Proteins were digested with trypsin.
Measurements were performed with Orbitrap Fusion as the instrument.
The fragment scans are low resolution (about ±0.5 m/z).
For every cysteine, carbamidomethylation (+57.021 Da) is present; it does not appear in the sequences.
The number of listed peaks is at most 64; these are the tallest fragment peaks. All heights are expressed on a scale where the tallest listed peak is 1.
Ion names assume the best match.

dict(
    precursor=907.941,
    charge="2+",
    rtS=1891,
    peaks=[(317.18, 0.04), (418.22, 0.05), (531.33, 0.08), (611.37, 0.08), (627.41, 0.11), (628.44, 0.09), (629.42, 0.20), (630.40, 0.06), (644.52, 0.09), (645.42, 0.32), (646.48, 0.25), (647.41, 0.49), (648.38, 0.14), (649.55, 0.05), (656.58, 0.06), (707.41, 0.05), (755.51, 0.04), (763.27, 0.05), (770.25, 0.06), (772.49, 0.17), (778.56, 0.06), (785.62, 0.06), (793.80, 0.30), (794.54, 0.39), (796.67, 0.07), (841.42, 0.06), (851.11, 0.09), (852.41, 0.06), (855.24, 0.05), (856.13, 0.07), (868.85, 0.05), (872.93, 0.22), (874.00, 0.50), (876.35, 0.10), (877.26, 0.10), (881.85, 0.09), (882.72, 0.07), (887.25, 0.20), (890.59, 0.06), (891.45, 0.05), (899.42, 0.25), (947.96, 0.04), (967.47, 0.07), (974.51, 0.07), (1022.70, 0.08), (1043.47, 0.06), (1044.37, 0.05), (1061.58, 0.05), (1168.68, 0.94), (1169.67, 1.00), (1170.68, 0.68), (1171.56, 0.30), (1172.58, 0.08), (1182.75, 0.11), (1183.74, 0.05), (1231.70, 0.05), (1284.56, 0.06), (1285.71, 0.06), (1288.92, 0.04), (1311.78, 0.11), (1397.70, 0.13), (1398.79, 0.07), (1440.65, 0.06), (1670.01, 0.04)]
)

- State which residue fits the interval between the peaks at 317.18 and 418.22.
  The spacing comes out at 101.04. That corresponds to threonine (T), residue mass 101.05.

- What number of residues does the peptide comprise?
  Peptide length = 15 residues.

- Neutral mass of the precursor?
  1813.867 Da, from (m/z − 1.00728) × 2.

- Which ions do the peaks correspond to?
  y3: 317.18
y4: 418.22
y5: 531.33
y6: 644.52
y7: 772.49
y9: 1022.70
y10: 1182.75
y11: 1311.78
y11++: 656.58
y13++: 793.80
b8: 1043.47
b9: 1171.56
b10: 1284.56
b11: 1397.70
y6-NH3: 627.41
y7-NH3: 755.51
y11-H2O++: 647.41
b8 M+1: 1044.37
b9 M+1: 1172.58
y10 M+1: 1183.74
b10 M+1: 1285.71
b11 M+1: 1398.79

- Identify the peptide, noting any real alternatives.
  LDCDECIHQLLTGIK
Confidence in the match: almost certain, 99%
Lower-ranked matches: none

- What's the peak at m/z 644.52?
  The ion y6 gives the peak at m/z 644.52; it corresponds to the last 6 residues (LLTGIK), charge 1+.